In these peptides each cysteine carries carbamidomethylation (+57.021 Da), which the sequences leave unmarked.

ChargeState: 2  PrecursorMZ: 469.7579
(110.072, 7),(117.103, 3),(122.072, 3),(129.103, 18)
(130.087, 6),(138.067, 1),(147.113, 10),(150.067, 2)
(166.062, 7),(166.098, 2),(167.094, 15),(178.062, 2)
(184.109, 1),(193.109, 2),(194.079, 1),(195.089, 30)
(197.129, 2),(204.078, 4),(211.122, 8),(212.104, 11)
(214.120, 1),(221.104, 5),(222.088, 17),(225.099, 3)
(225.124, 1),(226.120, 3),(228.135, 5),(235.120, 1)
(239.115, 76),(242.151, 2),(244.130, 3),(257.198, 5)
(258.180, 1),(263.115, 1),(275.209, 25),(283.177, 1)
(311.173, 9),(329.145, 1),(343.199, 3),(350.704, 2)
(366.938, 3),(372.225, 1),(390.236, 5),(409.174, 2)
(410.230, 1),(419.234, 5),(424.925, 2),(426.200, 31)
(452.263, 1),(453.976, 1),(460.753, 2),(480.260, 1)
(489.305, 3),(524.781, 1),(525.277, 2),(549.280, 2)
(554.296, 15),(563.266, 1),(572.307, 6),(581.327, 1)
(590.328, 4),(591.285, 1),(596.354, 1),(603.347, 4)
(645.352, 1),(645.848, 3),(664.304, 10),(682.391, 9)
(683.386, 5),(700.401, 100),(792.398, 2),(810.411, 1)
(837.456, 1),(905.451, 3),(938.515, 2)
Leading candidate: THPNVDKK (99%)
Formula: C40H67N13O13
Error: +3.3 ppm
Backbone bonds with an ion: 7 of 7
From protein: Coatomer subunit delta (ARCN1, P48444)
Protein positions: 329-336
Organism: Homo sapiens
Neutral mass: 937.501 Da
Order not shown by the fragments: none
Peak identities:
| m/z | ion |
|---|---|
| 147.113 | y1 |
| 275.209 | y2 |
| 390.236 | y3 |
| 489.305 | y4 |
| 603.347 | y5 |
| 700.401 | y6 |
| 350.704 | y6++ |
| 837.456 | y7 |
| 419.234 | y7++ |
| 239.115 | b2 |
| 549.280 | b5 |
| 664.304 | b6 |
| 792.398 | b7 |
| 129.103 | y1-H2O |
| 130.087 | y1-NH3 |
| 257.198 | y2-H2O |
| 258.180 | y2-NH3 |
| 372.225 | y3-H2O |
| 682.391 | y6-H2O |
| 410.230 | y7-H2O++ |
| 221.104 | b2-H2O |
| 211.122 | a2 |
| 460.753 | precursor-H2O++ |
| 938.515 | precursor |
| 184.109 | internal-PN-CO |
| 212.104 | internal-PN |
| 214.120 | internal-NV |
| 235.120 | internal-HP |
| 244.130 | internal-DK |
| 311.173 | internal-PNV |
| 329.145 | internal-NVD |
| 343.199 | internal-VDK |
| 426.200 | internal-PNVD |
| 554.296 | internal-PNVDK |
| 110.072 | imm H |

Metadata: Species of origin: Homo sapiens. Fragmentation by HCD.